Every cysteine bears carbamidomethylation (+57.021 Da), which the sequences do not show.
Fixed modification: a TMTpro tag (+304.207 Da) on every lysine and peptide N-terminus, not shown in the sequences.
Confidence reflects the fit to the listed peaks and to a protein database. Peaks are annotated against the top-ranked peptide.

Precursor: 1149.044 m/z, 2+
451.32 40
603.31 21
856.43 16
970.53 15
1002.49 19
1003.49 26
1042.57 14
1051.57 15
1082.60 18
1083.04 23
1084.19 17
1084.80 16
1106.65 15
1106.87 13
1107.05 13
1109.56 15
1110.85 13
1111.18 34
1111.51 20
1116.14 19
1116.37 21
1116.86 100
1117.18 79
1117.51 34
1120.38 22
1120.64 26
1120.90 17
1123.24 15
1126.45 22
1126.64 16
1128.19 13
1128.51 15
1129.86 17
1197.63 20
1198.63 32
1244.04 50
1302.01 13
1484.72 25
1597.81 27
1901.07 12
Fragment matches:
451.32 → y1 +K
856.43 → y4 +CNM
1082.60 → y6 +IL
1197.63 → y7 +D
603.31 → b3-H3PO4
1002.49 → b7-H3PO4
1117.51 → b8-H3PO4
Leading candidate: S[Phospho]NDINGDDILCNMK (fairly confident)
Modified residues: phosphorylation on S1 | Chemical formula: C79[13C]14H156N21[15N]4O35PS2 | Taxon: Plasmodium falciparum | Precursor neutral mass: 2296.073 Da | Order not shown by the fragments: S1-D7, C11-M13

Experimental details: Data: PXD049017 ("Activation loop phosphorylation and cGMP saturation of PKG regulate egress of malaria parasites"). Species of origin: Plasmodium falciparum 3D7. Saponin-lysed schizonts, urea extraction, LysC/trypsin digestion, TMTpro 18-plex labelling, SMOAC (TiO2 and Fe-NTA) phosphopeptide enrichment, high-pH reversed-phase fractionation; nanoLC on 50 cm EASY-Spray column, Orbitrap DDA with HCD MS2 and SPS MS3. Sample details: strain: 3D7; material: schizonts; treatment: compound 2 for 2 h then washout for 15 min; extract: phosphopeptides (SMOAC TiO2 and Fe-NTA), high pH reversed-phase fraction; tmt mix: PKG-GFP control, pkg T695A and pkg T695E lines (rapamycin treated), 3 biological x 2 technical replicates; fraction: 4. The digestion used trypsin. The peptide ions were fragmented by CID; the mass spectrometer was Orbitrap Eclipse.